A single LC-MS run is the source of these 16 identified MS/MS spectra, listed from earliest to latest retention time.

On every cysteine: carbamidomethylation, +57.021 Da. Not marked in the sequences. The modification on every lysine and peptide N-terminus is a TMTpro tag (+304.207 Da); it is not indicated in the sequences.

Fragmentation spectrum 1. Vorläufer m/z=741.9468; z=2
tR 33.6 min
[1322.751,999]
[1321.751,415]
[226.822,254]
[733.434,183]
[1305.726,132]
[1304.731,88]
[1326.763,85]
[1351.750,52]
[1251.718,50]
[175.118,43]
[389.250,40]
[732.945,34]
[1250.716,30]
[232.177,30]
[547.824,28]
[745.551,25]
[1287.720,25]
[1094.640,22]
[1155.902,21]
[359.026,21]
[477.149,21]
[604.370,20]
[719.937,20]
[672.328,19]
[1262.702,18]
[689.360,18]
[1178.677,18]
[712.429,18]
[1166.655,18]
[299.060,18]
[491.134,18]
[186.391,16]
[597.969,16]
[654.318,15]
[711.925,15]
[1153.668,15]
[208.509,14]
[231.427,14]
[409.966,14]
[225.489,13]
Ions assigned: 175.118 -> y1, 389.250 -> y3, 547.824 -> b5^2, 604.370 -> b6^2, 672.328 -> y6-NH3, 689.360 -> y6, 732.945 -> parent-H2O^2, 733.434 -> parent-NH3^2, 1094.640 -> b5
First choice: GKNGELTR (0.90)
Theoretical neutral mass: 1481.8811 Da; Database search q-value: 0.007; Measured neutral mass: 1481.879 Da

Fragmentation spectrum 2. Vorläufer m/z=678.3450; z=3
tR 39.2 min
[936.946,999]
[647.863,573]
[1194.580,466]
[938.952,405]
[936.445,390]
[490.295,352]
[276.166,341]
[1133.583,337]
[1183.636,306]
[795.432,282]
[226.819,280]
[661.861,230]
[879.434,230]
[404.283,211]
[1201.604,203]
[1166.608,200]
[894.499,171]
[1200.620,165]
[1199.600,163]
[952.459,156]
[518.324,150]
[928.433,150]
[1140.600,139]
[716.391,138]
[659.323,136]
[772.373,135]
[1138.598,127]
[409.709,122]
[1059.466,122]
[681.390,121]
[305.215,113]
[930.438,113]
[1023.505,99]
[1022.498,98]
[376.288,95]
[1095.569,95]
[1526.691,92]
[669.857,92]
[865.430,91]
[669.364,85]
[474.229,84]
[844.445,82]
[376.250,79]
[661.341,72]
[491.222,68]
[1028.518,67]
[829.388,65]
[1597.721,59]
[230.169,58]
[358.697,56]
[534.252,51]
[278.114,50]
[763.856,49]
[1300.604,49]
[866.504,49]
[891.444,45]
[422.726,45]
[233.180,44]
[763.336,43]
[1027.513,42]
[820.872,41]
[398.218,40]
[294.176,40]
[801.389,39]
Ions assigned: 276.166 -> y2, 305.215 -> tag ion, 376.250 -> b1, 409.709 -> y6^2, 474.229 -> y7^2, 490.295 -> b2, 534.252 -> y4, 659.323 -> y10^2, 716.391 -> b4, 763.856 -> y12-NH3^2, 772.373 -> y12^2, 801.389 -> y6-NH3, 820.872 -> y13-NH3^2, 829.388 -> y13^2, 844.445 -> b5, 879.434 -> b12^2, 1059.466 -> y8-NH3, 1300.604 -> y10-NH3
First choice: ANPEQLEEQREETR (0.99)
Theoretical neutral mass: 2032.0146 Da; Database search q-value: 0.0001; Measured neutral mass: 2032.013 Da

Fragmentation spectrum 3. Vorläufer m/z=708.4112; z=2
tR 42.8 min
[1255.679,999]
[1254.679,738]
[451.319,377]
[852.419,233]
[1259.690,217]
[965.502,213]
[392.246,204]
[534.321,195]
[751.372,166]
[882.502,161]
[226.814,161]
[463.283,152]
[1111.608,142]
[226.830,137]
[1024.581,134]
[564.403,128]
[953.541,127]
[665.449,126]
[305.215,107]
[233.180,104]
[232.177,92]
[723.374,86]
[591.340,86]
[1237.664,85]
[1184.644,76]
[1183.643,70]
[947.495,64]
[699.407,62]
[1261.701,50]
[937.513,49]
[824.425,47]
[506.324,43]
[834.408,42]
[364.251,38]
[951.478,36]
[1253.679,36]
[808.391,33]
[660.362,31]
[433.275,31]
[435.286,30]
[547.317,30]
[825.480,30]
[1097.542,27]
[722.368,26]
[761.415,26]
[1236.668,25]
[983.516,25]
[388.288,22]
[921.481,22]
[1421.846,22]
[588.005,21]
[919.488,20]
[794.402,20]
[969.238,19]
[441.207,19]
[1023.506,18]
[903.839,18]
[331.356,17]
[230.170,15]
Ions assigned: 305.215 -> tag ion, 364.251 -> a1, 392.246 -> b1, 435.286 -> a2, 451.319 -> y1, 463.283 -> b2, 506.324 -> a3, 534.321 -> b3, 564.403 -> y2, 591.340 -> b4, 665.449 -> y3, 699.407 -> parent-H2O^2, 723.374 -> a5, 751.372 -> b5, 824.425 -> a6, 825.480 -> y4, 834.408 -> b6-H2O, 852.419 -> b6, 882.502 -> y5, 937.513 -> a7, 947.495 -> b7-H2O, 953.541 -> y6, 965.502 -> b7, 1024.581 -> y7
First choice: SAAGCTIK (0.99)
Theoretical neutral mass: 1414.8099 Da; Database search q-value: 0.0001; Measured neutral mass: 1414.808 Da

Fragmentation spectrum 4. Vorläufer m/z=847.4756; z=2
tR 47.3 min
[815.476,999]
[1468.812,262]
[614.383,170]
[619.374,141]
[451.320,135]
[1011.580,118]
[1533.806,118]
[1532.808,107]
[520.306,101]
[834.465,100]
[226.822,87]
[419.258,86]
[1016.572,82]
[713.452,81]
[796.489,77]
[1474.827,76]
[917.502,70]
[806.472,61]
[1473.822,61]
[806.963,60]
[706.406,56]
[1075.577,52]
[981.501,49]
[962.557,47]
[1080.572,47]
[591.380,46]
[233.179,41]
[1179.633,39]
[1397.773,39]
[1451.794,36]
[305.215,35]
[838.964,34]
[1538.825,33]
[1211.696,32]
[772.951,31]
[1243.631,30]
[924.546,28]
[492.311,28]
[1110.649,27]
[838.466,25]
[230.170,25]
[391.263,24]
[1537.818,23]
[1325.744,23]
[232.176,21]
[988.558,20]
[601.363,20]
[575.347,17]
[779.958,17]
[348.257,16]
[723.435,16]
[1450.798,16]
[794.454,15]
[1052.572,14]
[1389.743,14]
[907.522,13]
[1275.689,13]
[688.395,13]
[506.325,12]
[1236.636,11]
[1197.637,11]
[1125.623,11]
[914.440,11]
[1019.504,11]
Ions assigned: 305.215 -> tag ion, 391.263 -> a1, 419.258 -> b1, 451.320 -> y1, 492.311 -> a2, 520.306 -> b2, 591.380 -> a3, 601.363 -> b3-H2O, 614.383 -> y2, 619.374 -> b3, 688.395 -> b4-H2O, 706.406 -> b4, 713.452 -> y3, 796.489 -> y4-CH4SO, 806.472 -> a5, 815.476 -> parent-CH4SO^2, 834.465 -> b5, 838.466 -> parent-H2O^2, 838.964 -> parent-NH3^2, 917.502 -> b6-CH4SO, 924.546 -> y5-CH4SO, 981.501 -> b6, 1011.580 -> y6-CH4SO, 1016.572 -> b7-CH4SO, 1052.572 -> a7, 1075.577 -> y6, 1080.572 -> b7, 1110.649 -> y7-CH4SO, 1179.633 -> b8-CH4SO, 1211.696 -> y8-CH4SO, 1243.631 -> b8, 1275.689 -> y8
First choice: NTVSQM(+15.99)VYK (0.99)
Theoretical neutral mass: 1692.9366 Da; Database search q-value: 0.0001; Measured neutral mass: 1692.937 Da

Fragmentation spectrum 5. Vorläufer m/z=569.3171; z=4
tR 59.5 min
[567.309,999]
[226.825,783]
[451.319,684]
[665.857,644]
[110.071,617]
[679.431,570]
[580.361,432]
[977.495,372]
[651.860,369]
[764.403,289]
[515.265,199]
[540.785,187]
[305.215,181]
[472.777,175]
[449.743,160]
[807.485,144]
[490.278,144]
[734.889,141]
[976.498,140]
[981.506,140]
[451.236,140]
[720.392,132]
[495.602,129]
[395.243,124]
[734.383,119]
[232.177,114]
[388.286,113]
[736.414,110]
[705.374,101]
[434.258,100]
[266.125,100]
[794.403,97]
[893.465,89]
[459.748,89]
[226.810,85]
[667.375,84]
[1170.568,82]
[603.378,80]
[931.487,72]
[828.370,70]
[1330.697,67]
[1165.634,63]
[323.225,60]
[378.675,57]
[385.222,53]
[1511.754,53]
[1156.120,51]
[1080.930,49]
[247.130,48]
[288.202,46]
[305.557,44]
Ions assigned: 110.071 -> imm(H), 266.125 -> int. HQ, 305.215 -> tag ion, 385.222 -> int. DLR, 395.243 -> y4-H2O^2, 451.319 -> y1, 472.777 -> y5^2, 540.785 -> b6^2, 567.309 -> b2, 580.361 -> y2, 665.857 -> b8^2, 679.431 -> y3, 734.383 -> b9^2, 734.889 -> b9^2+i, 807.485 -> y4, 1330.697 -> b8
First choice: FDLRDELHHQVEK (0.99)
Theoretical neutral mass: 2273.2414 Da; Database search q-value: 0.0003; Measured neutral mass: 2273.239 Da

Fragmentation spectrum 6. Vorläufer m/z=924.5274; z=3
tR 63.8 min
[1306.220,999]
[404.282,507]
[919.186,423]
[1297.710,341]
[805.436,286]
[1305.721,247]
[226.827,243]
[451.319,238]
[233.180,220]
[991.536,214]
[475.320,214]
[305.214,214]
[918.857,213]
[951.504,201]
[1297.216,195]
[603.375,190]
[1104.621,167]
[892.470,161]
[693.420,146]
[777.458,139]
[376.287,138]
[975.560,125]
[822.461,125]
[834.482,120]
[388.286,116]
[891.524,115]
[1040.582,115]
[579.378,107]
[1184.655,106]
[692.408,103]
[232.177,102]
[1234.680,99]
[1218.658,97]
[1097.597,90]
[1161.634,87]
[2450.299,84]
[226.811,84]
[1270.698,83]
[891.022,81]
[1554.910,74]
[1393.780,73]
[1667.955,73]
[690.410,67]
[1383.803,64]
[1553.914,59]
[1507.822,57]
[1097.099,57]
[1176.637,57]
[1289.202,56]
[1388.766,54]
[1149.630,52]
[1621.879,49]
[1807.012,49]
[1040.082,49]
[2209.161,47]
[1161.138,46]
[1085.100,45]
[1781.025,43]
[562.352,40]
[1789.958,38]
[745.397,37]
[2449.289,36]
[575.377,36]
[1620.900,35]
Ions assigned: 305.214 -> tag ion, 376.287 -> a1, 404.282 -> b1, 451.319 -> y1, 475.320 -> b2, 562.352 -> y2-NH3, 575.377 -> a3, 579.378 -> y2, 603.375 -> b3, 690.410 -> b4, 692.408 -> y6^2, 693.420 -> y3, 777.458 -> y8^2, 805.436 -> b5, 822.461 -> y4, 834.482 -> y9^2, 891.022 -> y10^2, 891.524 -> y10^2+i, 892.470 -> b6, 918.857 -> parent-NH3^3, 919.186 -> parent-NH3^3+i, 951.504 -> y5, 975.560 -> b13^2, 991.536 -> b7, 1040.082 -> b14^2, 1040.582 -> b14^2+i, 1085.100 -> y14^2, 1097.099 -> b15^2, 1097.597 -> b15^2+i, 1104.621 -> b8, 1161.138 -> b16^2, 1161.634 -> b16^2+i, 1184.655 -> y16^2, 1218.658 -> b9, 1383.803 -> y6, 1388.766 -> b11, 1553.914 -> y8, 1554.910 -> y8+i, 1667.955 -> y9, 1781.025 -> y10
First choice: VAQSDSVINGLKEENQK (0.99)
Theoretical neutral mass: 2770.5647 Da; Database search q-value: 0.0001; Measured neutral mass: 2770.560 Da

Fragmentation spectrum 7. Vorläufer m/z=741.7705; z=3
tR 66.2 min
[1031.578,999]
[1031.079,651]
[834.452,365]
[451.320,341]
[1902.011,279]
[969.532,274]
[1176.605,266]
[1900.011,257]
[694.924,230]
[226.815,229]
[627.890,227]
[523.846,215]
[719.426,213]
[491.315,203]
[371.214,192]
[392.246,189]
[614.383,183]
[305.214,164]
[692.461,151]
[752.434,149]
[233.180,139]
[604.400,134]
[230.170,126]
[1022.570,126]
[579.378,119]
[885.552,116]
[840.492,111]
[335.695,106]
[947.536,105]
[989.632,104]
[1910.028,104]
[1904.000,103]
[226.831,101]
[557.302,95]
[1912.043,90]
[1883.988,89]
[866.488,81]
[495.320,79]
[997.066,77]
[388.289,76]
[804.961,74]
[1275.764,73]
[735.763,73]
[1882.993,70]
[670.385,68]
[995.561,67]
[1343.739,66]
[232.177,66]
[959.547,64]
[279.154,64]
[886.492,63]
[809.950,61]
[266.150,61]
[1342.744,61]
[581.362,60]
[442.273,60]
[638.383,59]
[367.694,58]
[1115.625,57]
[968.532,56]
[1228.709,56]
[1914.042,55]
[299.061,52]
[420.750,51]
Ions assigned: 266.150 -> int. PPA, 279.154 -> b2^2, 305.214 -> tag ion, 335.695 -> b3^2, 371.214 -> b4^2, 420.750 -> b5^2, 442.273 -> b1, 451.320 -> y1, 495.320 -> y6^2, 557.302 -> b2, 579.378 -> y2, 627.890 -> y9^2, 670.385 -> b3, 692.461 -> y3, 735.763 -> parent-H2O^3, 840.492 -> b5, 969.532 -> b6, 989.632 -> y6
First choice: HDLAVEPPAPTVLQK (0.99)
Theoretical neutral mass: 2222.2920 Da; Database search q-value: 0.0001; Measured neutral mass: 2222.290 Da

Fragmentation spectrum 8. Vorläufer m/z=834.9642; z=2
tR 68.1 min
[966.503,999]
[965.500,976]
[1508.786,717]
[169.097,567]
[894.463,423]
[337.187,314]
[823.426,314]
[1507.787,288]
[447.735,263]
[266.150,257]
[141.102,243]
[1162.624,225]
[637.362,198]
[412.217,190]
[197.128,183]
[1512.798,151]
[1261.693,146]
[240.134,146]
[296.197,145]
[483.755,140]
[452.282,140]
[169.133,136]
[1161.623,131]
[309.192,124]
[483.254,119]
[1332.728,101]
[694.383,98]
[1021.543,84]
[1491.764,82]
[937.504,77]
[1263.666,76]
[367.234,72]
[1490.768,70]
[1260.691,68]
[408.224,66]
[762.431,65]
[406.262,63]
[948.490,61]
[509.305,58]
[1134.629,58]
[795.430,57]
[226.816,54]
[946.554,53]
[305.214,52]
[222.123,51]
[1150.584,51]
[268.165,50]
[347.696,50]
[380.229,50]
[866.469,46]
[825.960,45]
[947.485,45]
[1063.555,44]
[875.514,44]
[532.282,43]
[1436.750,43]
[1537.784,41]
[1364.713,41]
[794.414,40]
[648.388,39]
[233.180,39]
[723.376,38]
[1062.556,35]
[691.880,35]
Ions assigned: 305.214 -> tag ion, 406.262 -> b1, 648.388 -> b3, 723.376 -> y6, 762.431 -> b4, 794.414 -> y7, 825.960 -> parent-H2O^2, 875.514 -> b5, 946.554 -> b6, 1021.543 -> y9, 1150.584 -> y10, 1263.666 -> y11
First choice: TLENLASQGYIR (0.90)
Theoretical neutral mass: 1667.9167 Da; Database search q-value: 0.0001; Measured neutral mass: 1667.914 Da

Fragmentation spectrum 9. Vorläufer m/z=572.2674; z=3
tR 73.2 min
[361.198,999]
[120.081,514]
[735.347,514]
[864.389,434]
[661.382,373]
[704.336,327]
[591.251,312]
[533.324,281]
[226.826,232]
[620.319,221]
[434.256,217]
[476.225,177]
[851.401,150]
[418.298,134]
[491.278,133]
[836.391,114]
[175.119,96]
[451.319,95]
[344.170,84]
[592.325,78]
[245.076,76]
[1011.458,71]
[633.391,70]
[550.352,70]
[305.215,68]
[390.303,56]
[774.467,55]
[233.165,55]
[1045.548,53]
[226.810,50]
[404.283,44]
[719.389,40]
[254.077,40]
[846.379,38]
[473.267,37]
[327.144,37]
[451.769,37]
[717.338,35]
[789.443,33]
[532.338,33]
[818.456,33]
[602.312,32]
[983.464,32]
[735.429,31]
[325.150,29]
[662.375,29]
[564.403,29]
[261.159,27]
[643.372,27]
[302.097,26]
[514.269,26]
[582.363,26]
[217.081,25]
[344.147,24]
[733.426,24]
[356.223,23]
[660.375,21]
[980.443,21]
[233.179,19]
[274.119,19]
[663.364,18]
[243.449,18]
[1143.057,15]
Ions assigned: 120.081 -> imm(F), 175.119 -> y1, 217.081 -> int. ED-CO, 233.165 -> int. FL-CO, 245.076 -> int. ED, 261.159 -> int. FL, 302.097 -> int. GED, 305.215 -> tag ion, 344.147 -> int. LDD, 344.170 -> y2-NH3, 361.198 -> y2, 434.256 -> b1, 473.267 -> b2-H2O, 476.225 -> y3, 491.278 -> b2, 591.251 -> y4, 592.325 -> a3, 602.312 -> b3-H2O, 620.319 -> b3, 704.336 -> y5, 717.338 -> b4-H2O, 735.347 -> b4, 836.391 -> a5, 846.379 -> b5-H2O, 851.401 -> y6, 864.389 -> b5, 980.443 -> y7, 983.464 -> a6, 1011.458 -> b6
First choice: EGEDEFLDDWR (0.99)
Theoretical neutral mass: 1713.7807 Da; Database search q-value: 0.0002; Measured neutral mass: 1713.780 Da

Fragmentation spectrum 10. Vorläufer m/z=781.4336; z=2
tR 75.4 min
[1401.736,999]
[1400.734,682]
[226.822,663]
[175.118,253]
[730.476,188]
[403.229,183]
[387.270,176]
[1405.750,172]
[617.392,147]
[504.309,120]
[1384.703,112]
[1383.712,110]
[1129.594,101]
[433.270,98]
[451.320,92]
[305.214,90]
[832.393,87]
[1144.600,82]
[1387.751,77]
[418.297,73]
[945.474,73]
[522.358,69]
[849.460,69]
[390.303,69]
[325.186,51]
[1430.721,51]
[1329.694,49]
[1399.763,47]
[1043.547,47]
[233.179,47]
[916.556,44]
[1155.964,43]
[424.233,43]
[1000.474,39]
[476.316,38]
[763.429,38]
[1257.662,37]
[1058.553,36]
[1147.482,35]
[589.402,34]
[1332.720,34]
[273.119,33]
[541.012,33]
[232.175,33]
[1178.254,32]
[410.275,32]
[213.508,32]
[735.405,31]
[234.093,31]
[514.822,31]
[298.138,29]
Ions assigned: 175.118 -> y1, 273.119 -> y2-NH3, 305.214 -> tag ion, 403.229 -> y3, 433.270 -> b1, 476.316 -> a2, 504.309 -> b2, 589.402 -> a3, 617.392 -> b3, 730.476 -> b4, 832.393 -> y6, 916.556 -> b5, 945.474 -> y7, 1058.553 -> y8, 1129.594 -> y9, 1387.751 -> b9
First choice: QAILWQDLDR (0.99)
Theoretical neutral mass: 1560.8585 Da; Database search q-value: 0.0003; Measured neutral mass: 1560.853 Da

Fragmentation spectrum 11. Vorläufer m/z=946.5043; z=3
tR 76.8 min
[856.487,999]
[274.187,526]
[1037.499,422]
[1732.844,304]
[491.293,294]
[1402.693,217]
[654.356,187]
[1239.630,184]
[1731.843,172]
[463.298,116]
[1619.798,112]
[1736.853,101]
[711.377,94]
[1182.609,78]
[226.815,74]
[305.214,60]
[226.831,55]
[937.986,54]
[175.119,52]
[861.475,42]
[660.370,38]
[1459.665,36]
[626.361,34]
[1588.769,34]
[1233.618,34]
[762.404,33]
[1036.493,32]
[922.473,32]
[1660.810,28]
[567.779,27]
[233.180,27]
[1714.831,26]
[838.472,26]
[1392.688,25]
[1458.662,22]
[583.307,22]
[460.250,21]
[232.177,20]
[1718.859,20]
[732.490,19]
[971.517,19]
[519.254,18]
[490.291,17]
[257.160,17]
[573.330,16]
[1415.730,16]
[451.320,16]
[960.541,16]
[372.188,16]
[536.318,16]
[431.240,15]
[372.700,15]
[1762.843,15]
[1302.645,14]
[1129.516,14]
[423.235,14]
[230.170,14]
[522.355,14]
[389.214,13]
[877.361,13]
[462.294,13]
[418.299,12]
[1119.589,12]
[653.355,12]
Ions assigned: 175.119 -> y1, 305.214 -> tag ion, 423.235 -> y3, 536.318 -> y4, 762.404 -> b5, 861.475 -> b6, 960.541 -> b7, 1119.589 -> y9, 1392.688 -> y12
First choice: QNASGVVTGLTIDTGNNQQVLFTR (0.90)
Theoretical neutral mass: 2836.5004 Da; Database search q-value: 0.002; Measured neutral mass: 2836.491 Da
Further peaks fit a co-eluting peptide: WYGPNDPVSLADVR (2+), giving 274.187 -> y2, 389.214 -> y3, 460.250 -> y4, 654.356 -> b2, 660.370 -> y6, 711.377 -> b3, 856.487 -> y8, 922.473 -> b5, 971.517 -> y9, 1037.499 -> b6, 1182.609 -> y11, 1233.618 -> b8, 1239.630 -> y12, 1402.693 -> y13, 1619.798 -> b12, 1718.859 -> b13

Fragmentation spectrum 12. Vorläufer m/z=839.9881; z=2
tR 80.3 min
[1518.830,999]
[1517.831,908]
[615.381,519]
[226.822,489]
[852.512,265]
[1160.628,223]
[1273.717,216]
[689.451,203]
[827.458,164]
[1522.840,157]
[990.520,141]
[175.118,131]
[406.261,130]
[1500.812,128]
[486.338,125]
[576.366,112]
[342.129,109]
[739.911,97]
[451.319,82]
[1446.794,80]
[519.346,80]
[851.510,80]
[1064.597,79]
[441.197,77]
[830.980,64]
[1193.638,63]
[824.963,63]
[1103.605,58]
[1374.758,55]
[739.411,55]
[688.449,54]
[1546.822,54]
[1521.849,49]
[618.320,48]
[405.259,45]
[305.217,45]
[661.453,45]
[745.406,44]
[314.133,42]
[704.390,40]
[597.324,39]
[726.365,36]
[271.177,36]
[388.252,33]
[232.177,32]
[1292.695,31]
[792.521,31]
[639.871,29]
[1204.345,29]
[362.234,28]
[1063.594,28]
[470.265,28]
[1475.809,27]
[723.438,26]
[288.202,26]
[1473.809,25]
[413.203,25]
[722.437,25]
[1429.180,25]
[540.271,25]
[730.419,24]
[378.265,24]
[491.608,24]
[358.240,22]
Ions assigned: 175.118 -> y1, 271.177 -> y2-NH3, 288.202 -> y2, 342.129 -> int. PDE, 378.265 -> a1, 406.261 -> b1, 441.197 -> int. PDEV, 486.338 -> y4, 519.346 -> b2, 576.366 -> b3, 615.381 -> y5, 661.453 -> a4, 689.451 -> b4, 827.458 -> y7, 830.980 -> parent-H2O^2, 852.512 -> b5, 990.520 -> y8, 1064.597 -> b7, 1103.605 -> y9, 1160.628 -> y10, 1193.638 -> b8, 1273.717 -> y11, 1292.695 -> b9
First choice: TLGLYPDEVVLR (0.99)
Theoretical neutral mass: 1677.9626 Da; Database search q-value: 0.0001; Measured neutral mass: 1677.962 Da

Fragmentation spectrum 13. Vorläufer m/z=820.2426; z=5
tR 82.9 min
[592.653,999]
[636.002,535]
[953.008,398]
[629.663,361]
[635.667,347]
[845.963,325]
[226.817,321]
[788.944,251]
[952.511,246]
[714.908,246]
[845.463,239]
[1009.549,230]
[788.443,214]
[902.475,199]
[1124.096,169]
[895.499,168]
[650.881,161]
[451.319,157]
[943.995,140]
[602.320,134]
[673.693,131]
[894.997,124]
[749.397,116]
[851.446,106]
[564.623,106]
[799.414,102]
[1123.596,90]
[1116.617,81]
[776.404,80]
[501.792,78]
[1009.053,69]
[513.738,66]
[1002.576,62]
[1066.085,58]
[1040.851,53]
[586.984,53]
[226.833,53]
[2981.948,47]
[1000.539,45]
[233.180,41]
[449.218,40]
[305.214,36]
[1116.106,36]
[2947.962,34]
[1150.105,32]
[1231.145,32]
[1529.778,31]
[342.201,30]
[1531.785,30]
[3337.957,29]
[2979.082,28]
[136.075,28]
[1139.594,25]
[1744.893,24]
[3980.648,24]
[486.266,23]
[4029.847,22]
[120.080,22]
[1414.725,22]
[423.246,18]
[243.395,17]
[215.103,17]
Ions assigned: 120.080 -> imm(F), 136.075 -> imm(Y), 305.214 -> tag ion, 342.201 -> int. LLD, 451.319 -> y1, 501.792 -> y6^2, 650.881 -> y9^2, 714.908 -> y10^2, 788.443 -> y11^2, 788.944 -> y11^2+i, 845.463 -> y12^2, 845.963 -> y12^2+i, 894.997 -> y13^2, 895.499 -> y13^2+i, 943.995 -> y14-NH3^2, 952.511 -> y14^2, 953.008 -> y14^2+i, 1000.539 -> y15-NH3^2, 1002.576 -> y6, 1009.053 -> y15^2
First choice: ELEETIRPYNM(+15.99)GITLLDVNFQAARPPEEVK (0.90)
Theoretical neutral mass: 4096.1800 Da; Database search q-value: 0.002; Measured neutral mass: 4096.177 Da

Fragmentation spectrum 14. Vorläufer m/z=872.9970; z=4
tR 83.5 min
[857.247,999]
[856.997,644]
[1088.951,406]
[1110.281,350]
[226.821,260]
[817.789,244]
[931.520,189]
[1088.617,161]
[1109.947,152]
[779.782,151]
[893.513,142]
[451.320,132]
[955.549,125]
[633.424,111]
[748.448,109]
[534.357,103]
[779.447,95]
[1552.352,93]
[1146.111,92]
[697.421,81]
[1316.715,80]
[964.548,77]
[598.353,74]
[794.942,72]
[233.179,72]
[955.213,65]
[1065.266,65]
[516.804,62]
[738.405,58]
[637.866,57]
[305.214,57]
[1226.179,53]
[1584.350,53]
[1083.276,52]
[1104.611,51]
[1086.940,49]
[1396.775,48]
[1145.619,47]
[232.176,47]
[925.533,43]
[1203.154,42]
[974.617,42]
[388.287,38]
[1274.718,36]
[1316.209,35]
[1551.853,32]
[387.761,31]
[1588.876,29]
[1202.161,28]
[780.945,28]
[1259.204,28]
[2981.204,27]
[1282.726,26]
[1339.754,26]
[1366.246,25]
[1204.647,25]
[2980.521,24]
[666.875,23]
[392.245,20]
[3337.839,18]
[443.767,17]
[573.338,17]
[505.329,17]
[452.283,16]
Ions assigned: 305.214 -> tag ion, 387.761 -> b4^2, 392.245 -> b1, 443.767 -> b5-NH3^2, 451.320 -> y1, 452.283 -> b5^2, 505.329 -> b2, 516.804 -> b6^2, 534.357 -> y2-CH4SO, 573.338 -> b7^2, 598.353 -> y2, 633.424 -> y3-CH4SO, 637.866 -> b8^2, 697.421 -> y3, 738.405 -> b11^2, 748.448 -> y4-CH4SO, 779.447 -> b16^3, 779.782 -> b16^3+i, 794.942 -> b12^2, 817.789 -> b17^3, 856.997 -> parent-CH4SO^4, 857.247 -> parent-CH4SO^4+i, 925.533 -> y5, 931.520 -> b20^3, 964.548 -> b21^3, 974.617 -> y6-CH4SO, 1226.179 -> b17^2, 1274.718 -> b8, 1282.726 -> b18^2, 1396.775 -> b20^2, 1588.876 -> b12
First choice: SLLREEIEGSGILSKDDIIDVM(+15.99)K (0.99)
Theoretical neutral mass: 3487.9629 Da; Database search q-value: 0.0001; Measured neutral mass: 3487.959 Da

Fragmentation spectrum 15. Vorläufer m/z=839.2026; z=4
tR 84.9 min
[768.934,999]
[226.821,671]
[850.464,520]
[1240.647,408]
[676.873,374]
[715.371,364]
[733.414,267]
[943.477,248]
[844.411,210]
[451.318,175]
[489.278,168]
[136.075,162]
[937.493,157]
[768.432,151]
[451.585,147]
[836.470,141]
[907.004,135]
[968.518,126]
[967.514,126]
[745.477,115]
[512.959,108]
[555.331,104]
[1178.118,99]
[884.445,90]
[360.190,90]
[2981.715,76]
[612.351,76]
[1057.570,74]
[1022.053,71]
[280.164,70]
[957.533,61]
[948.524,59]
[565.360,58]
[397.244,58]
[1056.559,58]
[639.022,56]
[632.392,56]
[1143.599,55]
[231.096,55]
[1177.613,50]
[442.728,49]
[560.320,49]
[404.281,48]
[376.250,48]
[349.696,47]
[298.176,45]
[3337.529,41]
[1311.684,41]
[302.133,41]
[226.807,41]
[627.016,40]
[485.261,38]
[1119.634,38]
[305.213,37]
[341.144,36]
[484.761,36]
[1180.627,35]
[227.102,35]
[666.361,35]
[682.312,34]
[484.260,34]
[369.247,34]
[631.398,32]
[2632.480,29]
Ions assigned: 136.075 -> imm(Y), 227.102 -> int. EP, 231.096 -> int. TE, 280.164 -> int. PSL-H2O, 298.176 -> int. PSL, 302.133 -> int. TEA, 305.213 -> tag ion, 341.144 -> int. PEN, 376.250 -> b1, 397.244 -> int. PSLV, 489.278 -> y4, 555.331 -> b4^2, 612.351 -> b5^2, 676.873 -> b6^2, 715.371 -> y6, 733.414 -> b7^2, 768.934 -> b8^2, 844.411 -> y7, 850.464 -> b9^2, 907.004 -> b10^2, 943.477 -> y8, 948.524 -> b11-H2O^2, 957.533 -> b11^2, 1022.053 -> b12^2, 1056.559 -> y9, 1057.570 -> b13^2, 1143.599 -> y10, 1240.647 -> y11, 1311.684 -> y12
First choice: AWDKNELAYITEAPSLVEPENVTR (0.99)
Theoretical neutral mass: 3352.7800 Da; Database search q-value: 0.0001; Measured neutral mass: 3352.781 Da
Further peaks fit a co-eluting peptide: LVDLPGYGYAEVPEEMK (3+), giving 451.318 -> y1, 632.392 -> b3, 745.477 -> b4, 937.493 -> y5, 1119.634 -> b8

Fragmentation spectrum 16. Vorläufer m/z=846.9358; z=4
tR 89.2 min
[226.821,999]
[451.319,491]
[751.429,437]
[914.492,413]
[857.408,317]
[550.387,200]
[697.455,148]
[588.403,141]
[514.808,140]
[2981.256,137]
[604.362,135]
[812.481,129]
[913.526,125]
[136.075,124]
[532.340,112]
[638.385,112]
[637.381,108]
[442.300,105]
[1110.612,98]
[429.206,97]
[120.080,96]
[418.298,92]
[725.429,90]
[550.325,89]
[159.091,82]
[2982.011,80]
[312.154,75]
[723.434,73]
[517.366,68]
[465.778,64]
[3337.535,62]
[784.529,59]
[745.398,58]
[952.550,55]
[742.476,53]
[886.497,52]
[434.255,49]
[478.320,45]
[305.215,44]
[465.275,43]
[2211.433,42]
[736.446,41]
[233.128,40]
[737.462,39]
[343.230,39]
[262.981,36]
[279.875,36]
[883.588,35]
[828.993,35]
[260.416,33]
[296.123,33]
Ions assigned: 120.080 -> imm(F), 136.075 -> imm(Y), 159.091 -> imm(W), 305.215 -> tag ion, 434.255 -> b1, 451.319 -> y1, 550.387 -> y2, 604.362 -> b3, 697.455 -> y3, 723.434 -> a4, 751.429 -> b4, 812.481 -> y4, 886.497 -> a5, 913.526 -> y5, 914.492 -> b5, 1110.612 -> b7
First choice: EIGFYPVGTGPYELDTWNQTDFVK (0.90)
Theoretical neutral mass: 3383.7211 Da; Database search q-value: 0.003; Measured neutral mass: 3383.714 Da

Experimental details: The proteins underwent trypsin digestion. The instrument in this experiment was Orbitrap Fusion Lumos.